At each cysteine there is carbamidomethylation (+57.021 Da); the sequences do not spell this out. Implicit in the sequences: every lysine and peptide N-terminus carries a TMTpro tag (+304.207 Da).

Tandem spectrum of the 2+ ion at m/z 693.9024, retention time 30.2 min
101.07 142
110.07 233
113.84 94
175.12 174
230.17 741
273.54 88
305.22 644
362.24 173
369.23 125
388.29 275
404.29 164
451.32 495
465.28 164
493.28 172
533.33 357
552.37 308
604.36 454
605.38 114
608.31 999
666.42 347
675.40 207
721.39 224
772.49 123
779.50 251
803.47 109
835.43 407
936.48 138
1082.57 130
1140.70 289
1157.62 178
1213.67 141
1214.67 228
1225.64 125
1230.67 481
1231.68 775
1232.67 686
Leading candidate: GMDLNTK, confident, 99%
Precursor mass error: +4.9 ppm; Bond coverage: 6 of 6; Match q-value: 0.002; Species: Mus musculus; Neutral mass: 1385.790 Da
Identified fragments:
101.07 142 ?
110.07 233 ?
113.84 94 ?
175.12 174 ?
230.17 741 ?
273.54 88 ?
305.22 644 tag ion
362.24 173 b1
369.23 125 ?
388.29 275 ?
404.29 164 ?
451.32 495 y1
465.28 164 a2
493.28 172 b2
533.33 357 ?
552.37 308 y2
604.36 454 ?
605.38 114 ?
608.31 999 b3
666.42 347 y3
675.40 207 ?
721.39 224 b4
772.49 123 ?
779.50 251 y4
803.47 109 ?
835.43 407 b5
936.48 138 b6
1082.57 130 ?
1140.70 289 ?
1157.62 178 ?
1213.67 141 ?
1214.67 228 ?
1225.64 125 ?
1230.67 481 ?
1231.68 775 ?
1232.67 686 ?

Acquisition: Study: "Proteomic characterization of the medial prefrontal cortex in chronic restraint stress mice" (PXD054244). This one is from Mus musculus. Recorded for this sample: material: medial prefrontal cortex. For digestion, trypsin was used. Spectra were acquired on Orbitrap Fusion Lumos.